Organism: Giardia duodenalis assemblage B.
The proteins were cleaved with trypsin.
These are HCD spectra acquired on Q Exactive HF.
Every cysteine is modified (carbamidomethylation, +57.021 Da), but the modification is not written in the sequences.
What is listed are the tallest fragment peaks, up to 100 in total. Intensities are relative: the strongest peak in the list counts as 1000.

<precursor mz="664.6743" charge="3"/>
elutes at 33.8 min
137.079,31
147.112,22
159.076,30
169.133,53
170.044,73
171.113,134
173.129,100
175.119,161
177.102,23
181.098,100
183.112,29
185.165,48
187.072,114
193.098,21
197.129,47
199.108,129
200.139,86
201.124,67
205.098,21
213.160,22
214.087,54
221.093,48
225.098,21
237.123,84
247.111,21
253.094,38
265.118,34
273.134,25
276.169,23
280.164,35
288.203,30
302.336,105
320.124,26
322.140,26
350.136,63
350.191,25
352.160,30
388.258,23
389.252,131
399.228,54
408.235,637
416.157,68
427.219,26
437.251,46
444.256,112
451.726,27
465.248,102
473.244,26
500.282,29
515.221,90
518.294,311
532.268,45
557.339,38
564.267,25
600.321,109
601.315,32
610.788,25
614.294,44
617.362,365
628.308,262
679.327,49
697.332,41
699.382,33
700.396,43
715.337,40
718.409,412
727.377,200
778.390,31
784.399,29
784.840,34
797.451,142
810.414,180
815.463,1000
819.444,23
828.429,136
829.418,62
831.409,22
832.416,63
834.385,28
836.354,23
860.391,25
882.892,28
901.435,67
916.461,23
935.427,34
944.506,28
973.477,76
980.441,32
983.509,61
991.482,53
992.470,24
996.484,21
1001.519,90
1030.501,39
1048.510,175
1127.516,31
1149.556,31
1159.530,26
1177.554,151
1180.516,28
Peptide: IVDHYVTYGEPTVETIR
Estimated confidence: 0.99
Modified residues: none
Molecular formula: C90H138N22O29
Theoretical neutral mass: 1991.0000 Da
Precursor error: +0.5 ppm
Bonds covered: 14 of 16
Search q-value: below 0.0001
From protein: LSU ribosomal protein L7 (QR46_0453, A0A132NZG5)
Species: Giardia duodenalis
Neutral mass: 1991.001 Da
Fragment assignments: int(GE-CO) = 159.08 | int(PT-CO) = 171.11 | int(VT-CO) = 173.13 | y1 = 175.12 | int(PT-H2O) = 181.10 | int(VT-H2O) = 183.11 | a2 = 185.17 | int(GE) = 187.07 | int(YG-CO) = 193.10 | int(PT) = 199.11 | int(VT) = 201.12 | b2 = 213.16 | int(YG) = 221.09 | int(DH-CO) = 225.10 | int(TY-CO) = 237.12 | int(DH) = 253.09 | int(TY) = 265.12 | y2 = 288.20 | int(TYG) = 322.14 | int(YGE) = 350.14 | int(VDH) = 352.16 | y3 = 389.25 | y7-H2O²⁺ = 399.23 | y7²⁺ = 408.24 | int(DHY) = 416.16 | int(EPTV) = 427.22 | a4 = 437.25 | b4 = 465.25 | y4-H2O = 500.28 | y4 = 518.29 | y5 = 617.36 | b5 = 628.31 | b12-H2O²⁺ = 679.33 | a6 = 699.38 | y6-H2O = 700.40 | y6 = 718.41 | b6 = 727.38 | y7-H2O = 797.45 | b7-H2O = 810.41 | y7 = 815.46 | b7 = 828.43 | y8 = 944.51 | b8-H2O = 973.48 | y9-H2O = 983.51 | b8 = 991.48 | y9 = 1001.52 | b9-H2O = 1030.50 | b9 = 1048.51 | a10 = 1149.56 | b10 = 1177.55